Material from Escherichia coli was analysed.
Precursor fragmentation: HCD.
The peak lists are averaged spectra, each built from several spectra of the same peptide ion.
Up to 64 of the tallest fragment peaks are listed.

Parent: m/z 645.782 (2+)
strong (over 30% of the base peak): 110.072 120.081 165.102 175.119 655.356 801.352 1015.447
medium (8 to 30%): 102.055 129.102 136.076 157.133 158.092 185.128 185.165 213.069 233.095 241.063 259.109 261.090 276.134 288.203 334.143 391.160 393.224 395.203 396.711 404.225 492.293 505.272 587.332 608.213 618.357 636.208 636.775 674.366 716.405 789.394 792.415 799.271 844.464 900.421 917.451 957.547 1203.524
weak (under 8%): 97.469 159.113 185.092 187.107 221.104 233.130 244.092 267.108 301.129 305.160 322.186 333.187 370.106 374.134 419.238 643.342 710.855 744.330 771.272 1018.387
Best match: C(pyrocam)PEEHYVAFR, probability 0.99
Cleavages seen: 8 of 9; From protein: Probable dimethyl sulfoxide reductase chain YnfF (ynfF, P77783); Residues: 614-623; Organism: Escherichia coli; Stretches of unproven order: C1-P2
Assignments: {"E immonium": 102.055, "H immonium": 110.072, "F immonium": 120.081, "Y immonium": 136.076, "y1-NH3": 158.092, "y1": 175.119, "a2": 213.069, "b2": 241.063, "internal EH": 267.108, "internal HY": 301.129, "y2-NH3": 305.160, "y2": 322.186, "b3": 370.106, "y3": 393.224, "y6++": 396.711, "y4": 492.293, "a5": 608.213, "b5": 636.208, "prec-H2O++": 636.775, "y5": 655.356, "a6": 771.272, "y6": 792.415, "b6": 799.271}